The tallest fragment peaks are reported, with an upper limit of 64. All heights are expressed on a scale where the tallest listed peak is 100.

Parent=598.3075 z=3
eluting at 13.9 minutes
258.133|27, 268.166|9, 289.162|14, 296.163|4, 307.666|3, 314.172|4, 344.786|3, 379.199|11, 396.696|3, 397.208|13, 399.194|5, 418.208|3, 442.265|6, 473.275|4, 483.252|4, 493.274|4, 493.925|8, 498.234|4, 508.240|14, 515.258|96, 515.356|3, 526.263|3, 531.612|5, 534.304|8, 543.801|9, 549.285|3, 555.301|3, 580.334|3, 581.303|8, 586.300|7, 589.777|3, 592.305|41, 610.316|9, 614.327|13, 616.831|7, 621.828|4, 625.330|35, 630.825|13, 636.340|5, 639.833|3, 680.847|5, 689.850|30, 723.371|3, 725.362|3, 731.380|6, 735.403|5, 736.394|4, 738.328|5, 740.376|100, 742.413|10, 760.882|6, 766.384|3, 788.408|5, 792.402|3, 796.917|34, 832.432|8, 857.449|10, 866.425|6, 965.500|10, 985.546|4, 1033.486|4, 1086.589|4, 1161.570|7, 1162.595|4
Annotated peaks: 289.162 [y2+ +NR] | 418.208 [y3+ +E] | 515.258 [y4+ +P] | 258.133 [y4++] | 614.327 [y5+ +V] | 307.666 [y5++] | 742.413 [y6+ +K] | 857.449 [y7+ +D] | 985.546 [y8+ +K] | 493.274 [y8++] | 1086.589 [y9+ +T] | 543.801 [y9++] | 625.330 [y10++ +Y] | 689.850 [y11++ +E] | 740.376 [y12++ +T] | 796.917 [y13++ +I] | 531.612 [y13+++] | 832.432 [y14++ +A] | 314.172 [b3+ +EAI] | 639.833 [b11++] | 498.234 [y4-NH3+] | 680.847 [y11-H2O++] | 731.380 [y12-H2O++] | 788.408 [y13-NH3++] | 296.163 [b3-H2O+] | 397.208 [b4-H2O+] | 1033.486 [b9-H2O+] | 1161.570 [b10-H2O+] | 630.825 [b11-H2O++] | 592.305 [precursor-H2O+++] | 473.275 [internal TKDK] | 508.240 [internal YTKD]
Candidate: EAITEYTKDKVPENR
How sure: firm, 99%
Close rivals: none in contention
Modifications: none; Theoretical neutral mass: 1791.9003 Da; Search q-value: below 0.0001; Source protein: Protein translocase subunit SecD (secD, Q1D3B6); Position in protein: 263-277; Species: Myxococcus xanthus; Order not fixed by the main ion series: N14-R15

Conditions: Sample species: Myxococcus xanthus DK 1622. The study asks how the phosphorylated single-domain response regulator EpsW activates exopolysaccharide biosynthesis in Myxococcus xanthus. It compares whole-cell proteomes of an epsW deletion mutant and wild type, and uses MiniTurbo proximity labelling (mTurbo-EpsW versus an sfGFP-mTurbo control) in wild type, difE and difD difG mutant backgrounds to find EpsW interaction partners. Recorded for this sample: strain: DK1622 background; material: cells. enzyme=trypsin. Instrument = Orbitrap Exploris 480; fragmentation = HCD.